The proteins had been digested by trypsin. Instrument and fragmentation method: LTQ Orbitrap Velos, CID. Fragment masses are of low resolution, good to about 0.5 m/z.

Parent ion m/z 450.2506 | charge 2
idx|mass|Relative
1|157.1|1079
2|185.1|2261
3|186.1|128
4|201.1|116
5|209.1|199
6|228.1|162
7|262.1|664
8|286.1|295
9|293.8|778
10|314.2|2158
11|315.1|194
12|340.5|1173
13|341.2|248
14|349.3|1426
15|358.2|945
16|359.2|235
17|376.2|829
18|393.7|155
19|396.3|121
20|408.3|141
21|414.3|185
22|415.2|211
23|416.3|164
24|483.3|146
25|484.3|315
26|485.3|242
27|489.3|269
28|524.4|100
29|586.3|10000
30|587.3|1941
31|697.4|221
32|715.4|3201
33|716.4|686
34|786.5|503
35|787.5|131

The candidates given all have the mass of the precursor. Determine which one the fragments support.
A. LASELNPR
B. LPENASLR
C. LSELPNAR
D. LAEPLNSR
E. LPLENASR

D fits best. Per candidate, the matched b and y ions number 6 for A, 3 for B, 4 for C, 12 for D and 3 for E.

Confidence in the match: 0.99
Fragment ions: y1-H2O or a2 157.1; b2 185.1; y2 262.1; a3 286.1; y5(2+) 293.8; b3 314.2; y6-H2O(2+) 349.3; y6(2+) or y3-H2O 358.2; y3 376.2; y4 489.3; y5 586.3; y5 13C 587.3; y6 715.4; y6 13C 716.4; y7 786.5; y7 13C 787.5